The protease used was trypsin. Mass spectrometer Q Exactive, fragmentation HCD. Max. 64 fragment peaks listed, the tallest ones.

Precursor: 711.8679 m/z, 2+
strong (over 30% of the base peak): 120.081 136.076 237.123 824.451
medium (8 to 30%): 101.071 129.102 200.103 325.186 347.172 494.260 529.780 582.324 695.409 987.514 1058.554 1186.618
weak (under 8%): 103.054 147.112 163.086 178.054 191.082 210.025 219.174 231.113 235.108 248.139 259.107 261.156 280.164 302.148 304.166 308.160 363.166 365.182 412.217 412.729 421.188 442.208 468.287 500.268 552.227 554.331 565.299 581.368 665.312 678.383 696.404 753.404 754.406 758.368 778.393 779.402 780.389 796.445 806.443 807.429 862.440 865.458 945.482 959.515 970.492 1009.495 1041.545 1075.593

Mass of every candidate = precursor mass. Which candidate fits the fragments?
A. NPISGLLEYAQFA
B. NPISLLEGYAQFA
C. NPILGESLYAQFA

Answer: A
Matching the b and y ions to the spectrum gives 10 for A, 8 for B and 7 for C.

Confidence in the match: very strong, 99%
Annotation: 101.071 = Q immonium, 120.081 = F immonium, 136.076 = Y immonium, 200.103 = int(AQ), 235.108 = int(YA), 237.123 = y2, 308.160 = b3-NH3, 325.186 = b3, 347.172 = y3-H2O, 363.166 = int(YAQ), 365.182 = y3, 412.217 = b4, 554.331 = a6, 565.299 = b6-NH3, 581.368 = int(PISGLL), 582.324 = b6, 678.383 = b7-NH3, 695.409 = b7, 806.443 = b8-H2O, 807.429 = b8-NH3, 824.451 = b8, 959.515 = a9, 970.492 = b9-NH3, 987.514 = b9, 1058.554 = b10, 1186.618 = b11